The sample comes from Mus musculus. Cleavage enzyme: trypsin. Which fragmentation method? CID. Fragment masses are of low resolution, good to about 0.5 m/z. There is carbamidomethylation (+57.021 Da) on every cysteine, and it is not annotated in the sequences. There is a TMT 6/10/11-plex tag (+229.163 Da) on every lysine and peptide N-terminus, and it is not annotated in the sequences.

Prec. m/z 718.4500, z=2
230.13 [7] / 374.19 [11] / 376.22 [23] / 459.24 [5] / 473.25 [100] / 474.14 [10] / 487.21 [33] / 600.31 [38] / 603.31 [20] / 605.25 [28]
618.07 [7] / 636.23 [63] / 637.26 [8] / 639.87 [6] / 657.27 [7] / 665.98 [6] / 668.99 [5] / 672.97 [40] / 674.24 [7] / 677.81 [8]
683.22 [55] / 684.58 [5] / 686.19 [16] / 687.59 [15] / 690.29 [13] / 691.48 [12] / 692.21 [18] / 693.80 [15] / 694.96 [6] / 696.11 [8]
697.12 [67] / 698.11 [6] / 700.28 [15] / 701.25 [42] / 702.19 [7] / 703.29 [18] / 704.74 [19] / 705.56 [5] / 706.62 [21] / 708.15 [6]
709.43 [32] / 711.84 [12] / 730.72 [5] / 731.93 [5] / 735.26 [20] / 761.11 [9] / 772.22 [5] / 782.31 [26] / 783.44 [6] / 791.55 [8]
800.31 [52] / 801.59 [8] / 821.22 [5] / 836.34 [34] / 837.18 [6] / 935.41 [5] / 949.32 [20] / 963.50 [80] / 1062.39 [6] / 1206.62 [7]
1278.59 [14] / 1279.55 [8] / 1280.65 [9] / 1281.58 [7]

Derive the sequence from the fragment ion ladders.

In neutral form, the 2+ precursor at m/z 718.4500 has a mass of 1434.885 Da.

Here is the y series, read from the C-terminus and starting from water plus a proton (19.018):
y1 376.22: +357.20 = K(+229.16)
y2 473.25: +97.03 = P
y3 636.23: +162.98 = Y
y4 735.26: +99.03 = V
y5 836.34: +101.08 = T
y6 949.32: +112.98 = L/I
y7 1062.39: +113.07 = L/I
What is left from the last y ion to MH+: 373.50 = a gap, perhaps G + S, after taking off the terminal +229.16

We read the b series from the N-terminus, starting from a proton (1.007):
b2 374.19: +373.18 = a gap, perhaps G + S, after taking off the terminal +229.16
b3 487.21: +113.02 = L/I
b4 600.31: +113.10 = L/I
b5 701.25: +100.94 = T
b6 800.31: +99.06 = V
b7 963.50: +163.19 = Y
Between the last b ion and the whole peptide (MH+ - H2O): 454.38 = a gap, perhaps K(+229.16) + P

So far the sequence reads [gap 373.18]LLTVYPK, with masses in place of the unread parts. L is written for L/I.

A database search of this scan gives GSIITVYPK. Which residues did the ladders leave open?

The gap of 373.18 is (+229.16)-GS, calculated 373.216.
Whole peptide: calculated 1434.885 Da, measured 1434.885.

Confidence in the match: 0.99
Ion assignments:
374.19: b2
376.22: y1
459.24: a3
473.25: y2
474.14: y2 M+1
487.21: b3
600.31: b4
636.23: y3
637.26: y3 M+1
683.22: b5-H2O
701.25: b5
702.19: b5 M+1
709.43: p-H2O++
735.26: y4
782.31: b6-H2O
783.44: b6-H2O M+1
800.31: b6
836.34: y5
837.18: y5 M+1
935.41: a7
949.32: y6
963.50: b7
1062.39: y7